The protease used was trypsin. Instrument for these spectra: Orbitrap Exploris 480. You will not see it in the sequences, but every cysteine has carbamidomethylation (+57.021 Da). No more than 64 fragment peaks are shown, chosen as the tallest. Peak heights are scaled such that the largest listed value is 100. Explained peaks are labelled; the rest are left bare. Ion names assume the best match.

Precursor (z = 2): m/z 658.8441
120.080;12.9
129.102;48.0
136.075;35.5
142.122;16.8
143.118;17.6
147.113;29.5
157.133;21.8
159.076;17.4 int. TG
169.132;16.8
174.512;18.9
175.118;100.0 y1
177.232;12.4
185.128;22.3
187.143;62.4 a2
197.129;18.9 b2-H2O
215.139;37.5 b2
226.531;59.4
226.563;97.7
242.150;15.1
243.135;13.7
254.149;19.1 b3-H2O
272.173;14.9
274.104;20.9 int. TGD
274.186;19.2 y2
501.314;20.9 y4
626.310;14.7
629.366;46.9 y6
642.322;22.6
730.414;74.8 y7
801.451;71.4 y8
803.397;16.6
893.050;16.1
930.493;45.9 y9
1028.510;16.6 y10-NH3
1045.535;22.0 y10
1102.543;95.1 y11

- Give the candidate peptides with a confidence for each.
  LTGDEATGANIVR
Chance of being right: 99%

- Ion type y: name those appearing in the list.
  y1, y2, y4, y6, y7, y8, y9, y10 and y11.

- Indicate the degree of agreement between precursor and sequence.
  Using the theoretical m/z of 658.8439, one obtains an error of +0.3 ppm.

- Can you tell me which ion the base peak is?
  The peak at m/z 175.118 comes from y1, that is, the last residue (R), charge 1+.